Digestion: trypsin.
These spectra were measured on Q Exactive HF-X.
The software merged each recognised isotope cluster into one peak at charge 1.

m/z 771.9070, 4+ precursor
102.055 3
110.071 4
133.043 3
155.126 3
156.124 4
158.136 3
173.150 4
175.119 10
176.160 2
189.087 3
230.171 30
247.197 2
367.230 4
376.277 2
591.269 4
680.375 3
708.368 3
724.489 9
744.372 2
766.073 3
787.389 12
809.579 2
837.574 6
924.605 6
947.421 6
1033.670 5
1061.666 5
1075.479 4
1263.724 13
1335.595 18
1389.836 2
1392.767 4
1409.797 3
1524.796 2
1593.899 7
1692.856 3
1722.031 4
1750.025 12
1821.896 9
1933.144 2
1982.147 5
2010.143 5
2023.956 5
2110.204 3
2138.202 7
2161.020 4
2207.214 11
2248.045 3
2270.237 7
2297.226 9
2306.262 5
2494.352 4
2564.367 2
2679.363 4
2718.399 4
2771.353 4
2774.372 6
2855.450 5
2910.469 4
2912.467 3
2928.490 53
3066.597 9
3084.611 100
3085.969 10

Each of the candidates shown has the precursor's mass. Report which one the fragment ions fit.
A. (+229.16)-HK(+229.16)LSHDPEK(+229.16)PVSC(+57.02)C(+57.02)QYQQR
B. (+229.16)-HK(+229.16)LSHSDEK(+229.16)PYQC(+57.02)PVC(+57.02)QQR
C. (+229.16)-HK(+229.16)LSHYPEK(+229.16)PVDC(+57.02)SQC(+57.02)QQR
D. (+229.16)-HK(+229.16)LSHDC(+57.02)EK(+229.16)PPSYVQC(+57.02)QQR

Option B: (+229.16)-HK(+229.16)LSHSDEK(+229.16)PYQC(+57.02)PVC(+57.02)QQR. Matches among the b and y ions: 11 for A, 23 for B, 13 for C and 13 for D.

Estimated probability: 99%
Marked peaks: Imm-E (102.055); Imm-H (110.071); Imm-C(cam) (133.043); y1 (175.119); cleaved tag (230.171); b1 (367.230); y4 (591.269); b2 (724.489); y6 (787.389); a3 (809.579); b3 (837.574); b4 (924.605); y7 (947.421); a5 (1033.670); b5 (1061.666); y8 (1075.479); b7 (1263.724); y10 (1335.595); b8 (1392.767); y11 (1692.856); a9 (1722.031); b9 (1750.025); y12 (1821.896); a11 (1982.147); b11 (2010.143); y14 (2023.956); a12 (2110.204); b12 (2138.202); y15 (2161.020); y16 (2248.045); b15 (2494.352); y18 (2718.399); precursor (3084.611)